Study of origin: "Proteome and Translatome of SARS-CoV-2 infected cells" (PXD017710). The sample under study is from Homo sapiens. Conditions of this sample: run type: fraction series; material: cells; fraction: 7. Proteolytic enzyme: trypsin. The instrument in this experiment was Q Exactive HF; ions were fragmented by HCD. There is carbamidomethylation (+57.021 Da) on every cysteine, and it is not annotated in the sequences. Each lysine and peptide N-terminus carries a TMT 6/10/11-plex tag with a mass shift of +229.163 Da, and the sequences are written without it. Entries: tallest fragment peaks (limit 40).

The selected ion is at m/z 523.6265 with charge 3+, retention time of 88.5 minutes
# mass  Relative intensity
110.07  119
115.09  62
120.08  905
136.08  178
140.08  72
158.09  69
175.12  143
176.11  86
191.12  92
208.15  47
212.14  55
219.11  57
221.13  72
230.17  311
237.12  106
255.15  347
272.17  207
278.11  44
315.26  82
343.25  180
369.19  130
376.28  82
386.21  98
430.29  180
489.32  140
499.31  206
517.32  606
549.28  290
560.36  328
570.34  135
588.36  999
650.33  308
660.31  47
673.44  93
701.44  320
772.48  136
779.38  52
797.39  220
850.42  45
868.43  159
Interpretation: LSSAIAFTYNPR (prob. 0.99)
Mods: only the fixed ones; Mass error: +1.0 ppm; Intensity explained: 90%; Backbone bonds with an ion: 11 of 11; Taxon: Homo sapiens; Order taken from the database: none
Peak assignments:
120.08: immonium F
136.08: immonium Y
158.09: y1-NH3
175.12: y1
191.12: int(AF-CO)
219.11: int(AF)
230.17: cleaved tag
255.15: y2-NH3
272.17: y2
278.11: int(YN)
315.26: a1
343.25: b1
369.19: y3-NH3
386.21: y3
430.29: b2
489.32: a3
499.31: b3-H2O
517.32: b3
549.28: y4
560.36: a4
570.34: b4-H2O
588.36: b4
650.33: y5
673.44: a5
701.44: b5
772.48: b6
779.38: y6-H2O
797.39: y6
850.42: y7-H2O
868.43: y7